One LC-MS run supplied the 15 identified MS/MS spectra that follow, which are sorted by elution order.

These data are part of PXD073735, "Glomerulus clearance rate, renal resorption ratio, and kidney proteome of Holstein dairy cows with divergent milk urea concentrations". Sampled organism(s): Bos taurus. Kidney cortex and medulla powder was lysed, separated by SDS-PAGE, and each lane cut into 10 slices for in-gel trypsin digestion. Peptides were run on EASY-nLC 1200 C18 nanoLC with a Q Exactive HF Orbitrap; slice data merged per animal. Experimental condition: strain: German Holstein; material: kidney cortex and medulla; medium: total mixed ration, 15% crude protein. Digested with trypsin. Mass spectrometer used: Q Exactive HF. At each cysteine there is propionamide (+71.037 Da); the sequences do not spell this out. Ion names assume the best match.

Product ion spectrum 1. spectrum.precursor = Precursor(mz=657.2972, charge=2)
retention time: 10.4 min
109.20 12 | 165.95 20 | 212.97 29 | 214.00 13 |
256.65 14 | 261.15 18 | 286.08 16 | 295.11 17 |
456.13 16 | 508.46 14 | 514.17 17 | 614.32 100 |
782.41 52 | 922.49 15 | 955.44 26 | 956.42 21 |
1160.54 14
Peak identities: 261.15 [y3 +GGK] | 614.32 [y6 +PQQ] | 782.41 [y8 +PA] | 286.08 [b2-H2O] | 514.17 [b4-H2O]
Peptide candidates: {"ECNNPAPQQGGK": "90%"}

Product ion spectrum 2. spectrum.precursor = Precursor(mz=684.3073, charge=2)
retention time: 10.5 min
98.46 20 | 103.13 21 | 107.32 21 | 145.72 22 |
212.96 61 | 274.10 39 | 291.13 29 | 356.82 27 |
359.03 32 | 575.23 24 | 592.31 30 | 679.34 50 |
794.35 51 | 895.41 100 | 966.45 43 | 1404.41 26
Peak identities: 592.31 [y6] | 679.34 [y7 +S] | 794.35 [y8 +D] | 895.41 [y9 +T] | 966.45 [y10 +A] | 274.10 [b3 +TGD]
Peptide candidates: {"TGDQATDSSSGSVR": "90%"}

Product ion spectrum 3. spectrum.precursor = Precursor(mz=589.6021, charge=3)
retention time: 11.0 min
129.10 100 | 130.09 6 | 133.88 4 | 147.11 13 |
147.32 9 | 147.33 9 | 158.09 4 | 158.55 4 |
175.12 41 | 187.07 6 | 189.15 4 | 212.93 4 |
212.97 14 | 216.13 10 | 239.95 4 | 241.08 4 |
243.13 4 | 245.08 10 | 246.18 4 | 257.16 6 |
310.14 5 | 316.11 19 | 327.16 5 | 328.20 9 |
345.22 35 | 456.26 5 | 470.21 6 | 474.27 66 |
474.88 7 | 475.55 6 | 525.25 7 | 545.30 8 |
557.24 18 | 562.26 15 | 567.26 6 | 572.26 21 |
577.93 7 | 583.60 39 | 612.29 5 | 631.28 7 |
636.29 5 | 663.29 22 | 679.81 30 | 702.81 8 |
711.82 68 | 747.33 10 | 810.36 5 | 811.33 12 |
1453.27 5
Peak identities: 147.11 [y1 +K] | 246.18 [y2 +V] | 567.26 [y4 +CM[Oxidation]] | 811.33 [y6 +DE] | 470.21 [y7^2 +K] | 557.24 [y9^2 +SS] | 663.29 [y11^2 +PD] | 711.82 [y12^2 +P] | 474.88 [y12^3] | 129.10 [y1-H2O] | 130.09 [y1-NH3] | 747.33 [y6-CH4SO] | 525.25 [y9-CH4SO^2] | 679.81 [y12-CH4SO^2] | 702.81 [y12-H2O^2] | 327.16 [b3-H2O] | 636.29 [b6-H2O] | 810.36 [b8-H2O] | 583.60 [precursor-H2O^3] | 310.14 [internal-PPD]
Peptide candidates: {"ESKPPDSSKDECM[Oxidation]VK": "99%"}

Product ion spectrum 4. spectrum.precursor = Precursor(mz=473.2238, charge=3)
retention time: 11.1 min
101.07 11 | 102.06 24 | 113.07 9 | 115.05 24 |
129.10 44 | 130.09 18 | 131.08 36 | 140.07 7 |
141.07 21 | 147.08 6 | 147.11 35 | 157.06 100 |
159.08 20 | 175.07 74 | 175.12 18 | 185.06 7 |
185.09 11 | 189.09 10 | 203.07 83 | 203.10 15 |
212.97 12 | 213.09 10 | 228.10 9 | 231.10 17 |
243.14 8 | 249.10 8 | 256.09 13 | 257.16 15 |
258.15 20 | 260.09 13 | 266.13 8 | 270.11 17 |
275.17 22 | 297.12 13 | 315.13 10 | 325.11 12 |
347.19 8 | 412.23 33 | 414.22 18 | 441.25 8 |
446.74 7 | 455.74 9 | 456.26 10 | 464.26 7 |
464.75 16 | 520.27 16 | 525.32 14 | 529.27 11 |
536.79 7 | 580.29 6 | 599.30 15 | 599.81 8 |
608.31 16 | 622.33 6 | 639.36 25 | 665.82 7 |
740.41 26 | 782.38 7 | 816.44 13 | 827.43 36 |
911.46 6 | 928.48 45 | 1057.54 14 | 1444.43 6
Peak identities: 147.11 [y1 +K] | 275.17 [y2 +Q] | 412.23 [y3 +H] | 525.32 [y4 +L] | 639.36 [y5 +N] | 740.41 [y6 +T] | 827.43 [y7 +S] | 414.22 [y7^2] | 928.48 [y8 +T] | 464.75 [y8^2] | 1057.54 [y9 +E] | 529.27 [y9^2] | 608.31 [y11^2 +GT] | 665.82 [y12^2 +D] | 203.07 [b2 +SD] | 260.09 [b3 +G] | 129.10 [y1-H2O] | 130.09 [y1-NH3] | 257.16 [y2-H2O] | 258.15 [y2-NH3] | 622.33 [y5-NH3] | 911.46 [y8-NH3] | 455.74 [y8-H2O^2] | 520.27 [y9-H2O^2] | 599.30 [y11-H2O^2] | 185.06 [b2-H2O] | 175.07 [a2] | 131.08 [internal-GT-CO] | 141.07 [internal-GT-H2O] | 159.08 [internal-GT] | 189.09 [internal-TS] | 203.10 [internal-TE-CO] | 213.09 [internal-TE-H2O] | 231.10 [internal-TE] | 266.13 [internal-HQ] | 101.07 [imm. Q] | 102.06 [imm. E]
Peptide candidates: {"SDGTETSTNLHQK": "99%"}

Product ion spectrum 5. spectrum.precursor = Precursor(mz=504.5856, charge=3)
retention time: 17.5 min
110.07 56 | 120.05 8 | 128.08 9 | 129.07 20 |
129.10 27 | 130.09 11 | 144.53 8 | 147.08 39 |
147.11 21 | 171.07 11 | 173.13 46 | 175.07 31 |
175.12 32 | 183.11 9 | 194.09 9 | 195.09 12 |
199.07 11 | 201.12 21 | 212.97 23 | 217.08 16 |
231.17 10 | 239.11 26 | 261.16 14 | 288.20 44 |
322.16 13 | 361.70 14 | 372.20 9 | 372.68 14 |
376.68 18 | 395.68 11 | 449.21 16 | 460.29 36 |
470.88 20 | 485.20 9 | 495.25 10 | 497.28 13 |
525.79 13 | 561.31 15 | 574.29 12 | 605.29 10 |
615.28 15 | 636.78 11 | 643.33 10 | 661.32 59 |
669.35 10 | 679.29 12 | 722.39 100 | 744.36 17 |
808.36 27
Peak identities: 147.11 [y1 +K] | 497.28 [y4 +HNV] | 722.39 [y6 +PQ] | 361.70 [y6^2] | 525.79 [y9^2 +TNI] | 561.31 [y10^2 +A] | 669.35 [y12^2 +SE] | 175.07 [b2 +SS] | 129.10 [y1-H2O] | 130.09 [y1-NH3] | 147.08 [a2] | 110.07 [imm. H]
Peptide candidates: {"SSSEATNIPQHNVK": "90%"}

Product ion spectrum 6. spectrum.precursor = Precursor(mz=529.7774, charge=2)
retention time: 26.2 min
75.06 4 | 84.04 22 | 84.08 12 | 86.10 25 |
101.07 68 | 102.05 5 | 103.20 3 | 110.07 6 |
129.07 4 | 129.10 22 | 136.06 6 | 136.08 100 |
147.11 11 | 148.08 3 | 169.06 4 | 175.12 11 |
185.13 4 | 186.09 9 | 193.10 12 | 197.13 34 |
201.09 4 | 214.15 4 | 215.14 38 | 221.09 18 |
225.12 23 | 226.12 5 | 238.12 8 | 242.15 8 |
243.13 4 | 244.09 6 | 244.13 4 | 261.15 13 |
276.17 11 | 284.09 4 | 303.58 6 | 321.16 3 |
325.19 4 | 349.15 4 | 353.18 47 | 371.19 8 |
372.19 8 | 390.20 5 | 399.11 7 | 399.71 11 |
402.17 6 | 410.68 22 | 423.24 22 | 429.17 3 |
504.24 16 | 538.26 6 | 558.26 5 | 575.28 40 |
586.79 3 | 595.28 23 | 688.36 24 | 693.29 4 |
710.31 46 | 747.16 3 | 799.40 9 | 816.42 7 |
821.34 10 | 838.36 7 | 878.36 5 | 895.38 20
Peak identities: 147.11 [y1 +K] | 261.15 [y2 +N] | 390.20 [y3 +E] | 504.24 [y4 +N] | 575.28 [y5 +A] | 688.36 [y6 +I] | 816.42 [y7 +Q] | 243.13 [b2 +EL] | 371.19 [b3 +Q] | 129.10 [y1-H2O] | 244.13 [y2-NH3] | 372.19 [y3-H2O] | 558.26 [y5-NH3] | 799.40 [y7-NH3] | 399.71 [y7-H2O^2] | 225.12 [b2-H2O] | 353.18 [b3-H2O] | 102.05 [a1] | 215.14 [a2] | 429.17 [internal-ANEN] | 84.04 [imm. E-H2O] | 84.08 [imm. K-NH3] | 86.10 [imm. L/I] | 101.07 [imm. Q]
Peptide candidates: {"ELQIANENK": "99%"}

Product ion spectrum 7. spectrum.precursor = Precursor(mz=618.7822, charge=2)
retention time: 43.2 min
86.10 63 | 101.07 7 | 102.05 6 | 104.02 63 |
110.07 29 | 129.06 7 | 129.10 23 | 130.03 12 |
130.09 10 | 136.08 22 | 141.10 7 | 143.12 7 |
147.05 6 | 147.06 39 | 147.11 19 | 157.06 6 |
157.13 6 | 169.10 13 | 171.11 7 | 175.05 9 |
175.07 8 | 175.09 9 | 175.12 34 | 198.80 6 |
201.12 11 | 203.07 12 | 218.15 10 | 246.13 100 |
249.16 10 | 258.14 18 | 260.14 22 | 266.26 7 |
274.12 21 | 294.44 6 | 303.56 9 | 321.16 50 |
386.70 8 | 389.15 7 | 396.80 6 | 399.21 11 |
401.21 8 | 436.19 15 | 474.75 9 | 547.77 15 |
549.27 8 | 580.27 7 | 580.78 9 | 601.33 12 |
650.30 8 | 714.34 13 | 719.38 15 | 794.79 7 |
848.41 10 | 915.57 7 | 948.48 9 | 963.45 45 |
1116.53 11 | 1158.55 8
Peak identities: 147.11 [y1 +K] | 321.16 [y2 +C] | 436.19 [y3 +D] | 549.27 [y4 +L] | 719.38 [y6 +GL] | 848.41 [y7 +E] | 963.45 [y8 +D] | 274.12 [b2 +CV] | 389.15 [b3 +D] | 129.10 [y1-H2O] | 130.09 [y1-NH3] | 147.06 [a1] | 246.13 [a2] | 143.12 [internal-GL-CO] | 171.11 [internal-GL] | 86.10 [imm. L/I] | 102.05 [imm. E]
Peptide candidates: {"CVDEGLLDCK": "99%"}

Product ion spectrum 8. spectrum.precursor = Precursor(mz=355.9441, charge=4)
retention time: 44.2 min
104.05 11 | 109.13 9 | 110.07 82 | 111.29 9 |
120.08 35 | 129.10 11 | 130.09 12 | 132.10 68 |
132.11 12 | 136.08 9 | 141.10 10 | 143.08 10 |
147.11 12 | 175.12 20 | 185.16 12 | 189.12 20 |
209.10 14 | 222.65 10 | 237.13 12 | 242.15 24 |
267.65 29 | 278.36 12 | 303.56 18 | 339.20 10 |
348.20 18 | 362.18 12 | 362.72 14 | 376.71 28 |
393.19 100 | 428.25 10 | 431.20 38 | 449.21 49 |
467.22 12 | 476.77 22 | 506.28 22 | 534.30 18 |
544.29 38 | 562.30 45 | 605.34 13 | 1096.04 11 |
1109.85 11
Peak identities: 175.12 [y1 +R] | 393.19 [y3 +SM] | 506.28 [y4 +I] | 605.34 [y5 +V] | 476.77 [y8^2 +PLH] | 348.20 [internal-HPL] | 104.05 [imm. M] | 110.07 [imm. H]
Peptide candidates: {"M[Oxidation]LAHPLHVISMR": "99%"}

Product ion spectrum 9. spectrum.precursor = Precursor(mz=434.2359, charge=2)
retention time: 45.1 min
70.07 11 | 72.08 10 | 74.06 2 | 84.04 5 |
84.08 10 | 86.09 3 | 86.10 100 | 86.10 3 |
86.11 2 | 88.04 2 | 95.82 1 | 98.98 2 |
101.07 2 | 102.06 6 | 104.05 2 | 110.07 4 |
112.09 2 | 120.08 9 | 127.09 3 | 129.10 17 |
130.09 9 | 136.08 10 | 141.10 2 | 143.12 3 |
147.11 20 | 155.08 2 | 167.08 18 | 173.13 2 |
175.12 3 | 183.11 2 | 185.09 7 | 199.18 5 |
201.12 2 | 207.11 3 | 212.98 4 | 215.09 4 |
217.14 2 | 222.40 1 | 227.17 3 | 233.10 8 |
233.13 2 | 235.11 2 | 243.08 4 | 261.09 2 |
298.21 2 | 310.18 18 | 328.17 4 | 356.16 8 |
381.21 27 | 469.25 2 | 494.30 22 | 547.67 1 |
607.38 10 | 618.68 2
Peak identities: 147.11 [y1 +K] | 310.18 [y2 +Y] | 381.21 [y3 +A] | 494.30 [y4 +L] | 607.38 [y5 +I] | 261.09 [b2 +EM] | 129.10 [y1-H2O] | 130.09 [y1-NH3] | 243.08 [b2-H2O] | 356.16 [b3-H2O] | 469.25 [b4-H2O] | 102.06 [a1] | 233.10 [a2] | 199.18 [internal-IL-CO] | 207.11 [internal-AY-CO] | 227.17 [internal-IL] | 235.11 [internal-AY] | 298.21 [internal-ILA] | 84.04 [imm. E-H2O] | 84.08 [imm. K-NH3] | 86.10 [imm. L/I] | 104.05 [imm. M] | 136.08 [imm. Y]
Peptide candidates: {"EMILAYK": "99%"}

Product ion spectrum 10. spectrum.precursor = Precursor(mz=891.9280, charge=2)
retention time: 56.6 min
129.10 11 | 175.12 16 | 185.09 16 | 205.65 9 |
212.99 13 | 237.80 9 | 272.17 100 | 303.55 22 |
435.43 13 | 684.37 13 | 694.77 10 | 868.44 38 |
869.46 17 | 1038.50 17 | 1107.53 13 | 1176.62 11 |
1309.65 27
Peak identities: 175.12 [y1 +R] | 272.17 [y2 +P] | 684.37 [y6] | 868.44 [y8 +PS] | 1309.65 [b14] | 185.09 [internal-SP]
Peptide candidates: {"DSSPSPGSSLPSPLSDPR": "90%"}

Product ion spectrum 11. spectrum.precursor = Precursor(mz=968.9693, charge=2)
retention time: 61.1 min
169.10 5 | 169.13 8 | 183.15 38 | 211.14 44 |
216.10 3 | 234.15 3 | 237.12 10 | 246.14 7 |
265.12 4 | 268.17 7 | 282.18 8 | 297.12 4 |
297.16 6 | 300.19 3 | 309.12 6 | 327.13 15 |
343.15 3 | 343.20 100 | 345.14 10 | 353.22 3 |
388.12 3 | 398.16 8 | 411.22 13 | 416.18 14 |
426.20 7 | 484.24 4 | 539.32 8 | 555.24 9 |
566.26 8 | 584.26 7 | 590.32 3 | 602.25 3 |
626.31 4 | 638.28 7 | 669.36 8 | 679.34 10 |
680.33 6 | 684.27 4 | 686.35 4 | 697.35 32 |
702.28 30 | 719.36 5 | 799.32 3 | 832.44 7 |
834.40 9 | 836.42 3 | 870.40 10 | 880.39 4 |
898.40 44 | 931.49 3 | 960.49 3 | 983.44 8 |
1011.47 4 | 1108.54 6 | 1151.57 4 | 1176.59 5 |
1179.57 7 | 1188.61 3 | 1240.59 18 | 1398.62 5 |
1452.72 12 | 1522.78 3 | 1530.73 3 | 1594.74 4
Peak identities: 246.14 [y3 +LGG] | 343.20 [y4 +P] | 539.32 [y6 +PV] | 686.35 [y7 +M[Oxidation]] | 1240.59 [y12] | 345.14 [b3 +ESQ] | 416.18 [b4 +A] | 584.26 [b6 +PA] | 697.35 [b7 +L] | 1398.62 [b13] | 1594.74 [b15 +PV] | 1176.59 [y12-CH4SO] | 327.13 [b3-H2O] | 398.16 [b4-H2O] | 566.26 [b6-H2O] | 679.34 [b7-H2O] | 680.33 [b7-NH3] | 669.36 [a7] | 268.17 [internal-PLG] | 282.18 [internal-PAL] | 297.16 [internal-QAP] | 353.22 [internal-APAL] | 426.20 [internal-PAQE] | 555.24 [internal-PAQEE] | 702.28 [internal-PAQEEM[Oxidation]]
Peptide candidates: {"ESQAPALPAQEEM[Oxidation]PVPLGG": "90%"}

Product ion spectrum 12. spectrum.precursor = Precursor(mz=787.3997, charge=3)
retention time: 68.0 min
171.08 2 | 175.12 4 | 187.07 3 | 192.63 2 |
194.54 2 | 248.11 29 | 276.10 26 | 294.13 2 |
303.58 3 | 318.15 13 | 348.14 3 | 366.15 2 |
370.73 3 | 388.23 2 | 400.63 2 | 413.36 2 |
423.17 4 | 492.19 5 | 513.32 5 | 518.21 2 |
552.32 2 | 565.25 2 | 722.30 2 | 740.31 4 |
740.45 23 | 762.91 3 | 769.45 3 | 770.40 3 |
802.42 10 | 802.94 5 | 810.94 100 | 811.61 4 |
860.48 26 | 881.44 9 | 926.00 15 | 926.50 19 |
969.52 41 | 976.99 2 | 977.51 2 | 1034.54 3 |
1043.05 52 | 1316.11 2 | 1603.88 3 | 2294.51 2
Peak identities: 175.12 [y1 +R] | 513.32 [y4 +PQL] | 740.45 [y6 +AR] | 370.73 [y6^2] | 810.94 [y14^2] | 860.48 [y15^2 +V] | 926.00 [y16^2 +M] | 969.52 [y17^2 +S] | 1043.05 [y18^2 +F] | 276.10 [b2 +TC] | 423.17 [b3 +F] | 740.31 [b6 +SMV] | 802.42 [y14-NH3^2] | 1034.54 [y18-NH3^2] | 492.19 [b4-H2O] | 722.30 [b6-H2O] | 248.11 [a2] | 187.07 [internal-DA] | 318.15 [internal-SMV] | 348.14 [internal-FSM-H2O] | 366.15 [internal-FSM] | 926.50 [y16^2 13C]
Peptide candidates: {"TCFSMVPAVQQELDARPQLR": "90%"}

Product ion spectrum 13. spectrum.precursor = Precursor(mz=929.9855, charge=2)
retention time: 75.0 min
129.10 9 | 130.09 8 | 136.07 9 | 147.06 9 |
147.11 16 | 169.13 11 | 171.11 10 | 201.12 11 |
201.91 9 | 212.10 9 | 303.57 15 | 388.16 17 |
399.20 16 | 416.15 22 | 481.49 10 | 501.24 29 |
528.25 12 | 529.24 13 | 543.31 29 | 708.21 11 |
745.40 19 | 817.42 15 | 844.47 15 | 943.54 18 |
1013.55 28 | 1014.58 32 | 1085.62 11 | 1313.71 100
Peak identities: 147.11 [y1 +K] | 543.31 [y5] | 745.40 [y7 +TT] | 844.47 [y8 +V] | 943.54 [y9 +V] | 1014.58 [y10 +A] | 1085.62 [y11 +A] | 1313.71 [y13 +PM] | 171.11 [b2 +GI] | 399.20 [b5 +GNG] | 129.10 [y1-H2O] | 130.09 [y1-NH3] | 201.12 [y2-NH3] | 528.25 [b6-H2O] | 529.24 [b6-NH3]
Peptide candidates: {"GIGNGFPMAAVVTTPDIAK": "90%"}

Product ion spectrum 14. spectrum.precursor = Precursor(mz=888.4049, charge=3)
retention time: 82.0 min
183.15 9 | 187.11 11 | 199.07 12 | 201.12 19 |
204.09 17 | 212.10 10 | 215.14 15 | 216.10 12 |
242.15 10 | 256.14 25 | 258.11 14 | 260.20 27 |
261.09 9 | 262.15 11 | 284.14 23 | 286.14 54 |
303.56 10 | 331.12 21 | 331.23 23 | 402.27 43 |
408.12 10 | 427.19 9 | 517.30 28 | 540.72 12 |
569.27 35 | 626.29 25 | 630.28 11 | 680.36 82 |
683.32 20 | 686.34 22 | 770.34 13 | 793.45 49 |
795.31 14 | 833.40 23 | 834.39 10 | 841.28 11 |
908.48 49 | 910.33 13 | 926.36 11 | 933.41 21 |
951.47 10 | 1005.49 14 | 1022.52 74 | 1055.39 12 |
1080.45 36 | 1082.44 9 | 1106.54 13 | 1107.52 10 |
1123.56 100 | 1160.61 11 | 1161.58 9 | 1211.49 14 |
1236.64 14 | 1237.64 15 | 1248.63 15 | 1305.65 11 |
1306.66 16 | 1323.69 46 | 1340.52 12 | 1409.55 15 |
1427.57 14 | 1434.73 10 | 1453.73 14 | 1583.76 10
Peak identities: 260.20 [y2 +LK] | 331.23 [y3 +A] | 402.27 [y4 +A] | 517.30 [y5 +D] | 680.36 [y6 +Y] | 793.45 [y7 +I] | 908.48 [y8 +D] | 1022.52 [y9 +N] | 1123.56 [y10 +T] | 1236.64 [y11 +L] | 1323.69 [y12 +S] | 1583.76 [y14 +ME] | 286.14 [b3 +VAD] | 569.27 [b5 +PW] | 626.29 [b6 +G] | 683.32 [b7 +G] | 770.34 [b8 +S] | 933.41 [b9 +Y] | 1080.45 [b10 +M[Oxidation]] | 1211.49 [b11 +M] | 1340.52 [b12 +E] | 1427.57 [b13 +S] | 1005.49 [y9-NH3] | 1106.54 [y10-NH3] | 1305.65 [y12-H2O] | 1306.66 [y12-NH3] | 1434.73 [y13-H2O] | 1409.55 [b13-H2O] | 201.12 [internal-SL] | 215.14 [internal-LT] | 216.10 [internal-TN] | 256.14 [internal-PW-CO] | 258.11 [internal-DAA] | 261.09 [internal-ME] | 284.14 [internal-PW] | 331.12 [internal-TND] | 408.12 [internal-M[Oxidation]ME] | 1237.64 [y11 13C]
Peptide candidates: {"VADPWGGSYM[Oxidation]MESLTNDIYDAALK": "98%"}

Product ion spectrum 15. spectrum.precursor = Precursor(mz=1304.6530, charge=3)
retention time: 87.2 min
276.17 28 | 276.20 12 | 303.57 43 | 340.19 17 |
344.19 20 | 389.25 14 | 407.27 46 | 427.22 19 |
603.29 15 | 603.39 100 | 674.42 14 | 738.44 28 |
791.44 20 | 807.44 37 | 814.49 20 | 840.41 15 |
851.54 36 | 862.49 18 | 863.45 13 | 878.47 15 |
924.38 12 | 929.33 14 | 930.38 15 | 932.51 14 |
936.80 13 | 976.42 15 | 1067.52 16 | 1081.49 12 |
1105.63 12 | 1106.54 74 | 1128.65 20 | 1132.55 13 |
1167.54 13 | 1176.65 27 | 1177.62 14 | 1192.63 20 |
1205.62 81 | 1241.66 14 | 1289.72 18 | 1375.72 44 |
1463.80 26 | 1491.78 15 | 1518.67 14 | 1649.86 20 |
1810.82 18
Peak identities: 407.27 [y3 +FLK] | 603.39 [y5 +PV] | 807.44 [y7 +GM[Oxidation]] | 878.47 [y8 +A] | 1192.63 [y11 +SQV] | 1649.86 [y15] | 1491.78 [y27^2] | 427.22 [b4] | 930.38 [b8] | 1810.82 [b16] | 1067.52 [b19^2 +PLL] | 344.19 [internal-PVF]
Peptide candidates: {"SPLEECAEGEPFHIVTPLLESWALSQVAGM[Oxidation]PVFLK": "90%"}